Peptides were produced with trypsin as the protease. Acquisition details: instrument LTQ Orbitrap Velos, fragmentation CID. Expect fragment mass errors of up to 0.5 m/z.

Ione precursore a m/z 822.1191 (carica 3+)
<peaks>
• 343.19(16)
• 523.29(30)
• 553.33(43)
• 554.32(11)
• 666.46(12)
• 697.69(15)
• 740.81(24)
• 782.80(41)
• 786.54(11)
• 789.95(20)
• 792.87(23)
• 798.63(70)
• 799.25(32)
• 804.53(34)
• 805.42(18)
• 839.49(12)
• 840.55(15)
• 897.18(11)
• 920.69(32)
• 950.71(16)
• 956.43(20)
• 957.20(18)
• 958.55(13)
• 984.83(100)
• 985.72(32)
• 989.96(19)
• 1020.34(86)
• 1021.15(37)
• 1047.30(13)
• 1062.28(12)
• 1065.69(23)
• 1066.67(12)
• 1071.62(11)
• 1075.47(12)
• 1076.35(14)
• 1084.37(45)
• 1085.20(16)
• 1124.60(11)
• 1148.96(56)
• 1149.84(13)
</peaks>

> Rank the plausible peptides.
APEQAGAYLGIAEKDGNLIPIPVK, probability 0.99

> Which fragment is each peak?
343.19 y3; 553.33 y5; 666.46 y6; 950.71 y9; 1065.69 y10; 697.69 y13++; 782.80 y15++; 839.49 y16++; 920.69 y17++; 984.83 y19++; 1020.34 y20++; 1084.37 y21++; 1148.96 y22++; 798.63 y23+++; 958.55 b10; 1071.62 b11; 786.54 b16++; 1124.60 b12-H2O; 956.43 b19++ or y18++; 1066.67 y10 M+1

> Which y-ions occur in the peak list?
y3, y5, y6, y9, y10, y13, y15, y16, y17, y19, y20, y21, y22 and y23.

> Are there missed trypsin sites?
Yes; the enzyme missed 1, after K14.

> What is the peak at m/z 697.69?
m/z 697.69 is due to y13++, that is, the last 13 residues (AEKDGNLIPIPVK), charge 2+.

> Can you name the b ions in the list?
b10, b11 and b16.